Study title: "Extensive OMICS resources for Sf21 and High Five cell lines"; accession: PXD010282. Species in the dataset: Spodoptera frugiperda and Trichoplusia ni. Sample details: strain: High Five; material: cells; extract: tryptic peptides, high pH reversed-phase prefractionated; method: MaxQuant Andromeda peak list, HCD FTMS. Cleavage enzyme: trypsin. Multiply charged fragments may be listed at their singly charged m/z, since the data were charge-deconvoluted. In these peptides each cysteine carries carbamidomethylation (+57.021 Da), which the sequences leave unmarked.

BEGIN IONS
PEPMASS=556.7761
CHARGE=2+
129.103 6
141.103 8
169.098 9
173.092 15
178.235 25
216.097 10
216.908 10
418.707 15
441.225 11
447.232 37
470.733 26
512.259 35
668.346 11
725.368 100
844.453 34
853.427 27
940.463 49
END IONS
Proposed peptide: ATSQGGVAHER [99%]
Chemical formula: C44H73N17O17; Mass error: +0.6 ppm; Explained intensity: 70%; Backbone bonds with an ion: 6 of 10; Organism: Trichoplusia ni; Precursor neutral mass: 1111.538 Da; Peptide ends: one end was not made by the enzyme
Assignments:
441.225  y3
512.259  y4
668.346  y6
725.368  y7
853.427  y8
940.463  y9
470.733  y9++
173.092  b2
418.707  y8-NH3++
216.097  int(SQ)